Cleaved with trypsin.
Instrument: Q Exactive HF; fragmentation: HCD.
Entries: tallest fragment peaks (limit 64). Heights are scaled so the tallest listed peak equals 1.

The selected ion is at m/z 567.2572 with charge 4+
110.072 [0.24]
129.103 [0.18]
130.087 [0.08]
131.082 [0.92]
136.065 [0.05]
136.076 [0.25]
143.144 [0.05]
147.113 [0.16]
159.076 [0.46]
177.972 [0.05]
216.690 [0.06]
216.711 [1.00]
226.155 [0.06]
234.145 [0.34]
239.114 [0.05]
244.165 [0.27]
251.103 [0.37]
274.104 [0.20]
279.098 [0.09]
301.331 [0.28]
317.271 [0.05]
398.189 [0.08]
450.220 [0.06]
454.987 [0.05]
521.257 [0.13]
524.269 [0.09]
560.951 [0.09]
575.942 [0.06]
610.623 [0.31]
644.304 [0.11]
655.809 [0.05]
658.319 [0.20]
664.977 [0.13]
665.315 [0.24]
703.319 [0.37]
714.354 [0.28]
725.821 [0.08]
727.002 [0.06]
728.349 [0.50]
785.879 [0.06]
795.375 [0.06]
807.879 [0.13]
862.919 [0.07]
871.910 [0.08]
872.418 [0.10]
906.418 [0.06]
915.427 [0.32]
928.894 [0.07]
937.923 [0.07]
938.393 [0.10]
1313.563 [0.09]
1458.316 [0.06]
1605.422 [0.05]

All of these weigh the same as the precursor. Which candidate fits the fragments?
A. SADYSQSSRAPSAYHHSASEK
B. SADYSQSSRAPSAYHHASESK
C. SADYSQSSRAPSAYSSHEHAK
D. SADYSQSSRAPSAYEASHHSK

Select B (SADYSQSSRAPSAYHHASESK). Matching the b and y ions to the spectrum gives 14 for A, 16 for B, 12 for C and 13 for D.

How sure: very strong
Annotated peaks: 131.082 (a2) | 159.076 (b2) | 703.319 (y19+++) | 251.103 (internal YS) | 234.145 (y2) | 915.427 (y17++) | 610.623 (y17+++) | 136.076 (Y immonium) | 110.072 (H immonium) | 665.315 (y18+++ isotope) | 274.104 (b3) | 658.319 (y6) | 129.103 (y1-H2O) | 147.113 (y1) | 521.257 (y5) | 664.977 (y18+++) | 807.879 (y15++) | 872.418 (y16++ isotope) | 279.098 (internal DY) | 871.910 (y16++) | 130.087 (y1-NH3) | 398.189 (y7++) | 727.002 (y20+++) | 450.220 (y4) | 906.418 (y17-H2O++) | 795.375 (y7)